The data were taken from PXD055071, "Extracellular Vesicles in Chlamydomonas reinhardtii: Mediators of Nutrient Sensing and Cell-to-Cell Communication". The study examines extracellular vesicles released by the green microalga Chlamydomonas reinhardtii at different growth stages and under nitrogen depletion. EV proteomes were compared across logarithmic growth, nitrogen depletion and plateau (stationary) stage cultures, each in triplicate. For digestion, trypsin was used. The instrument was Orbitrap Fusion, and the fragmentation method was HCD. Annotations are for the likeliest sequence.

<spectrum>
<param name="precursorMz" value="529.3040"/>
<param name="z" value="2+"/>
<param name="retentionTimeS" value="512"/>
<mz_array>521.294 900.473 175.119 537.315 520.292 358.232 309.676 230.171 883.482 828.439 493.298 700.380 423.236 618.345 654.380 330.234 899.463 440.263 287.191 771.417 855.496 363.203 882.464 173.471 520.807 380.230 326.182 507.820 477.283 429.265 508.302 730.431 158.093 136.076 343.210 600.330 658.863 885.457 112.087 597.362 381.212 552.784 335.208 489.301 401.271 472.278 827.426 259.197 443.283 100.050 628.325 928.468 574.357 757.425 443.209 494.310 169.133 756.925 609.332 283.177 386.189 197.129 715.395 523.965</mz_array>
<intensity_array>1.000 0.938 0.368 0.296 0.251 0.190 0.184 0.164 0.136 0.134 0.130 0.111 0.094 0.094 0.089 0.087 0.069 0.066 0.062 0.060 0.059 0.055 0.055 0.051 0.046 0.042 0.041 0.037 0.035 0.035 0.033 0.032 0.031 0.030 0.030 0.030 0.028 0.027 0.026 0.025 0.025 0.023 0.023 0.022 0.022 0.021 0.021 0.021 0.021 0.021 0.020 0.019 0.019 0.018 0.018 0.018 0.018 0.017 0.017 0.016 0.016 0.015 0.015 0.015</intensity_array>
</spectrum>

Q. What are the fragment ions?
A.
175.12 → y(1) +R
343.21 → y(3) +PA
440.26 → y(4) +P
537.32 → y(5) +P
700.38 → y(6) +Y
771.42 → y(7) +A
287.19 → b(1) +[TMT6plex]-G
358.23 → b(2) +A
521.29 → b(3) +Y
618.35 → b(4) +P
715.40 → b(5) +P
883.48 → b(7) +PA
158.09 → y(1)-NH3
326.18 → y(3)-NH3
423.24 → y(4)-NH3
600.33 → b(4)-H2O
259.20 → a(1)
330.23 → a(2)
493.30 → a(3)
855.50 → a(7)
363.20 → PPPA internal
112.09 → imm R-NH3
136.08 → imm Y
230.17 → tag ion

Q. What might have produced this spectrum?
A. [TMT6plex]-GAYPPPAR - very strong

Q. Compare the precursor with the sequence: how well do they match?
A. The m/z calculates to 529.3032, so the error is +1.4 ppm.

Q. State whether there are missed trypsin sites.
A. Count: 0.